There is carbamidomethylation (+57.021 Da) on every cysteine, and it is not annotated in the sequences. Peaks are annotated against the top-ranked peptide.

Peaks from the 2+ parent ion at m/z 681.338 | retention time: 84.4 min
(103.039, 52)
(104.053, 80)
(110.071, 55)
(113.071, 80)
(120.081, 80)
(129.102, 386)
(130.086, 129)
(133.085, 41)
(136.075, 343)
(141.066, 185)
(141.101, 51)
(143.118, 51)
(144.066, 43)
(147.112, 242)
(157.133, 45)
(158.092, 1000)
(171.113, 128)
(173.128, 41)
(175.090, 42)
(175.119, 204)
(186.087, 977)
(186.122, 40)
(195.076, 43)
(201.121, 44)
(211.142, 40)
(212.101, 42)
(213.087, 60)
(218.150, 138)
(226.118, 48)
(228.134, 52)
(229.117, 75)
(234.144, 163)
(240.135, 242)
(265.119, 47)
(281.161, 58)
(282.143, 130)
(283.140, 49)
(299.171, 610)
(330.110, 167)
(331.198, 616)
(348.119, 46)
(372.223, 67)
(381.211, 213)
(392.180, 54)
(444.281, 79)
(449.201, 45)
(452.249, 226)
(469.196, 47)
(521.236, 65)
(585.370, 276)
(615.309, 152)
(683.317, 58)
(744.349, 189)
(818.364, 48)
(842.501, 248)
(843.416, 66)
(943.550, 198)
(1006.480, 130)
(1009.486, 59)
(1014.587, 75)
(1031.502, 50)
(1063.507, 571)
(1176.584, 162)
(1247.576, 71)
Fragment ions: 158.092 -> a3, 186.087 -> b3, 299.171 -> b4, 1063.507 -> y9, 129.102 -> y1-18, 136.075 -> imm Y, 147.112 -> y1, 452.249 -> y4, 381.211 -> y3, 744.349 -> y6, 1176.584 -> y10, 615.309 -> y5, 218.150 -> y2, 1006.480 -> y8, 130.086 -> y1-17, 171.113 -> int(IG), 229.117 -> int(VE), 843.416 -> y7, 281.161 -> b4-18, 392.180 -> int(YVE), 143.118 -> int(IG-28), 449.201 -> int(GYVE), 201.121 -> y2-17
Peptide call: GGAIGYVEYAYAK
Confidence: 0.99
Alternatives: none found
PTMs: none; Formula: C64H92N14O19; Calculated monoisotopic mass: 1360.6663 Da; Bonds covered: 10 of 12; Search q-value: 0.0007; Residues whose order the peaks leave open: G1-A3

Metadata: The peptides come from proteins digested with trypsin. MS/MS on Q Exactive HF, fragmentation by HCD.